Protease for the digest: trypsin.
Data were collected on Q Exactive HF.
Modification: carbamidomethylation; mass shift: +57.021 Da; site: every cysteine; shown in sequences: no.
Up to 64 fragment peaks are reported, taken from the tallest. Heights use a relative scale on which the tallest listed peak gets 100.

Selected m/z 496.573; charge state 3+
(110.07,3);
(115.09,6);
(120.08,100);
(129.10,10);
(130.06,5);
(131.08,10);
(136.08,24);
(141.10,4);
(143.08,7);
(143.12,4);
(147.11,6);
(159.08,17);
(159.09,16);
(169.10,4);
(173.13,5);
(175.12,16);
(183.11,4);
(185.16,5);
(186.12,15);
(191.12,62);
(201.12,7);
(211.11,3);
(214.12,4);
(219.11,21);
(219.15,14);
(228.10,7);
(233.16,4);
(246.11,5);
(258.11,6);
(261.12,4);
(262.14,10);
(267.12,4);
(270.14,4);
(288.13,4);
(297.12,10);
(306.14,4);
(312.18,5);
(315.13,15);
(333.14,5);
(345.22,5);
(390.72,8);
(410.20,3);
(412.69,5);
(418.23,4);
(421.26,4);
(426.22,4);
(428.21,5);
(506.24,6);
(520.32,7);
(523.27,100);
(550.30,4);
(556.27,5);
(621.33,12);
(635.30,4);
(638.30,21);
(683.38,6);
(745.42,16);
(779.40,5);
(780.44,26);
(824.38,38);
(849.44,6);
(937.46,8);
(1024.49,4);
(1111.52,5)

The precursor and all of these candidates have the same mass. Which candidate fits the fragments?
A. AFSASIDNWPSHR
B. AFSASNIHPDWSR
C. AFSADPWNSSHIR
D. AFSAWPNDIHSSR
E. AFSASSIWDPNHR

E, AFSASSIWDPNHR. Tally of matched b and y ions: 8 for A, 7 for B, 6 for C, 6 for D and 15 for E.

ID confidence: firm
Peak annotations: 110.07: Imm-H, 120.08: Imm-F, 131.08: internal-SA-CO, 159.08: internal-SA, 159.09: Imm-W, 173.13: internal-SI-CO, 175.12: y1, 183.11: internal-SI-H2O, 191.12: a2, 201.12: internal-SI, 219.11: b2, 228.10: internal-SAS-H2O, 246.11: internal-SAS, 262.14: y4++, 288.13: b3-H2O, 306.14: b3, 312.18: y2, 333.14: internal-SASS, 412.69: y6++, 426.22: y3, 506.24: y4-NH3, 523.27: y4, 556.27: y9++, 635.30: y11++, 638.30: y5, 824.38: y6, 937.46: y7, 1024.49: y8, 1111.52: y9